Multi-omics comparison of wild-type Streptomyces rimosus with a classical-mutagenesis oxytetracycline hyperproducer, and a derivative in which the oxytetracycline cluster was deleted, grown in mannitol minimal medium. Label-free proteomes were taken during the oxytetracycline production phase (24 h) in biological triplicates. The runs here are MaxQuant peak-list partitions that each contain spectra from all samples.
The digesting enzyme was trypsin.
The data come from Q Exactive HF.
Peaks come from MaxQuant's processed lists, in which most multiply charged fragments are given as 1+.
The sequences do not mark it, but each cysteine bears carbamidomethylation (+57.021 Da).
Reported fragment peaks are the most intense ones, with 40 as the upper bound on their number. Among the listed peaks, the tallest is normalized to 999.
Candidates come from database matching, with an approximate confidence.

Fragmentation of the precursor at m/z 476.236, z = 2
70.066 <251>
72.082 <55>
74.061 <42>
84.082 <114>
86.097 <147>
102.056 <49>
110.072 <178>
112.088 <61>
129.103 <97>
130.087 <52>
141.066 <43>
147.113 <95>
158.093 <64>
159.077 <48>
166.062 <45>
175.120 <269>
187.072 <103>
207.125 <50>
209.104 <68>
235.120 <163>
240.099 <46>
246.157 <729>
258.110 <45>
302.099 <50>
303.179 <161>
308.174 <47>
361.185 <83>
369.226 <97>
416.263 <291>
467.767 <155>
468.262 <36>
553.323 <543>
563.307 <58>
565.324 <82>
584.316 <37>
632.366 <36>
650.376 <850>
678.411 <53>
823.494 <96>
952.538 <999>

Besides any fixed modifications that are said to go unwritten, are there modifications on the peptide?
No, none.

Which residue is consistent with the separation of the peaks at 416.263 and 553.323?
The interval measures 137.060 and matches histidine (H), residue mass 137.059.

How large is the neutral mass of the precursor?
950.457 Da, i.e. (m/z − 1.00728) × 2.

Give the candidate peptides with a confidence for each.
ADDPHLGAR
Certainty: 0.99
Runners-up: -

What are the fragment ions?
immonium P 70.066
immonium L/I 86.097
immonium H 110.072
immonium R-NH3 112.088
y1-NH3 158.093
a2 159.077
y1 175.120
b2 187.072
internal PH-CO 207.125
internal PH 235.120
y2 246.157
b3 302.099
y3 303.179
internal HLG 308.174
y4 416.263
y5 553.323
y6 650.376

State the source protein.
Riboflavin biosynthesis protein RibD (ribD2, A0ABY3ZAU0), residues 204 to 212.

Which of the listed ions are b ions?
b2 and b3.

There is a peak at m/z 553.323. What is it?
m/z 553.323 is assigned as y5, that is, the last 5 residues (HLGAR), charge 1+.

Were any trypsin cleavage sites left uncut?
None present.